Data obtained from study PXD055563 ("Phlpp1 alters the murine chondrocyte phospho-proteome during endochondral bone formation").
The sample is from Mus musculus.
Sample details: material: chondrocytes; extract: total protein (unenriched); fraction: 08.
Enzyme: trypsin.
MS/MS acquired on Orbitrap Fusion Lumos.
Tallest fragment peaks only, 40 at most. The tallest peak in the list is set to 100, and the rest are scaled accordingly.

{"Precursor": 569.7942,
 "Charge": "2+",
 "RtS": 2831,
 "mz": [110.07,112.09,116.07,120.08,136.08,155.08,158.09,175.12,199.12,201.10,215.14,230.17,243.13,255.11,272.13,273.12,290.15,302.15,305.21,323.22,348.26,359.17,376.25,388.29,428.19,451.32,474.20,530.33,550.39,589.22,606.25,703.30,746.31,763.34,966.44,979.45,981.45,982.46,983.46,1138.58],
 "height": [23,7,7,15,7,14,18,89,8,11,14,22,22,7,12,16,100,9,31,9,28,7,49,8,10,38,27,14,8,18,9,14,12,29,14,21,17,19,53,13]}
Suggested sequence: [TMTpro]-APGFGDN[Deamidated]R [99%]
Mods: a TMTpro tag on the N-terminus and deamidation on N7
Formula: C43[13C]7H76N12[15N]2O16
Error: -0.1 ppm
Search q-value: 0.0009
Protein's organism: Mus musculus
Order not fixed by the main ion series: P2-G3, F4-D6
Fragment assignments:
m/z 112.09: R-NH3 immonium
m/z 120.08: F immonium
m/z 155.08: int(PG)
m/z 158.09: y1-NH3
m/z 175.12: y1
m/z 272.13: y2-H2O
m/z 273.12: y2-NH3
m/z 290.15: y2
m/z 302.15: int(PGF)
m/z 305.21: tag ion
m/z 348.26: a1
m/z 359.17: int(PGFG)
m/z 376.25: b1
m/z 474.20: int(PGFGD)
m/z 530.33: b3
m/z 589.22: int(PGFGDN[Deamidated])
m/z 746.31: y7-NH3
m/z 763.34: y7
m/z 1138.58: prec